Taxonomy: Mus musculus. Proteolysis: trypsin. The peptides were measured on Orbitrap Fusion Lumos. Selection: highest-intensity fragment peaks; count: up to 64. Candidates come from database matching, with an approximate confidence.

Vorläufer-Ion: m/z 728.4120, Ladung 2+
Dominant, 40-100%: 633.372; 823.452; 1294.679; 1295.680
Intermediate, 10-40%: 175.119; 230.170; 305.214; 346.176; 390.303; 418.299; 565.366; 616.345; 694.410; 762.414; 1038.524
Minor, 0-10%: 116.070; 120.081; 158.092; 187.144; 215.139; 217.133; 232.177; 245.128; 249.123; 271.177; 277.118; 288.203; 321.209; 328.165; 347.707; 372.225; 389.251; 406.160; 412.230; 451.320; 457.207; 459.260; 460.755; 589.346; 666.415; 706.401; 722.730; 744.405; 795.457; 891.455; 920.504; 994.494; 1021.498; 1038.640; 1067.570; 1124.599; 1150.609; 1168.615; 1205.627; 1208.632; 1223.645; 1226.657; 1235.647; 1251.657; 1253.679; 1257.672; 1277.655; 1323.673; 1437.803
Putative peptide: [+304.2071]-IFEEPFTIR
Confidence in the match: very high
Modifications: a TMTpro tag on the N-terminus
Theoretical neutral mass: 1454.8094 Da
Error: +0.0 ppm
Share of listed intensity explained: 66%
Protein: ATP-dependent 6-phosphofructokinase, muscle type (Pfkm, P47857)
Residues: 595-603
Species: Mus musculus
Cleavage: one end was not made by the enzyme
Labelled peaks: 120.081 Imm-F, 158.092 y1-NH3+, 175.119 y1+, 187.144 int TI-CO, 215.139 int TI, 217.133 int PF-CO, 245.128 int PF, 249.123 int FT, 271.177 y2-NH3+, 277.118 int FE, 288.203 y2+, 305.214 whole tag, 328.165 int PFT-H2O, 346.176 int PFT, 372.225 y3-NH3+, 389.251 y3+, 390.303 a1+, 406.160 int FEE, 418.299 b1+, 459.260 int PFTI, 565.366 b2+, 616.345 y5-NH3+, 633.372 y5+, 666.415 a3+, 694.410 b3+, 744.405 y6-H2O+, 762.414 y6+, 795.457 a4+, 823.452 b4+, 891.455 y7+, 920.504 b5+, 1021.498 y8-NH3+, 1038.524 y8+, 1067.570 b6+, 1150.609 b7-H2O+, 1168.615 b7+